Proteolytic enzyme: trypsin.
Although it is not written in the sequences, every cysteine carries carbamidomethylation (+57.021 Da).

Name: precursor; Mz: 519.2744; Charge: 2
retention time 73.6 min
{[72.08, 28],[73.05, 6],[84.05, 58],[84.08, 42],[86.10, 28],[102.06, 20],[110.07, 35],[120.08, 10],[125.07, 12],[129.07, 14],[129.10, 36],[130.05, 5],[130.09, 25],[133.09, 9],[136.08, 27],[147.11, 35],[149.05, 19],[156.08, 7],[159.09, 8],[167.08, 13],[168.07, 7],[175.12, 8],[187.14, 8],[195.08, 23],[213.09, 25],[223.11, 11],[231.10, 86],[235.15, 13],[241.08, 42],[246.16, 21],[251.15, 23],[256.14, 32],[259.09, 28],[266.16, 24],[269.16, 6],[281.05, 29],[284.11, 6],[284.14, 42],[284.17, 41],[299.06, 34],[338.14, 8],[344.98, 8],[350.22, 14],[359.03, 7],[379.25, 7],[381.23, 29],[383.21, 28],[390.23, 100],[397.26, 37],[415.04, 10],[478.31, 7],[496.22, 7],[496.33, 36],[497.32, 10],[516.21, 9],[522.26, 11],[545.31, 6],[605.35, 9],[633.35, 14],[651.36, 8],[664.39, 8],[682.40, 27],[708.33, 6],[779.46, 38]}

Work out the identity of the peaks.
390.23 (y6++) | 231.10 (a2) | 84.05 (imm E-H2O) | 284.14 (int. PW) | 241.08 (b2-H2O) | 84.08 (imm K-NH3) | 284.17 (y2) | 779.46 (y6) | 397.26 (y3) | 129.10 (y1-H2O) | 496.33 (y4) | 147.11 (y1) | 110.07 (imm H) | 256.14 (int. PW-CO) | 383.21 (int. PWV) | 72.08 (imm V) | 86.10 (imm L/I) | 259.09 (b2) | 682.40 (y5) | 130.09 (y1-NH3) | 266.16 (y2-H2O) | 251.15 (int. LH) | 102.06 (a1) | 633.35 (int. PWVLH) | 350.22 (int. VLH) | 159.09 (imm W) | 338.14 (b3-H2O) | 478.31 (y4-H2O) | 379.25 (y3-H2O)

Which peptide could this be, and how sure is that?
EEPWVLHK (0.99)

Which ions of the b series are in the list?
b2.

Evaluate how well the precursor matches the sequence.
Expected m/z 519.2744; deviation +0.1 ppm.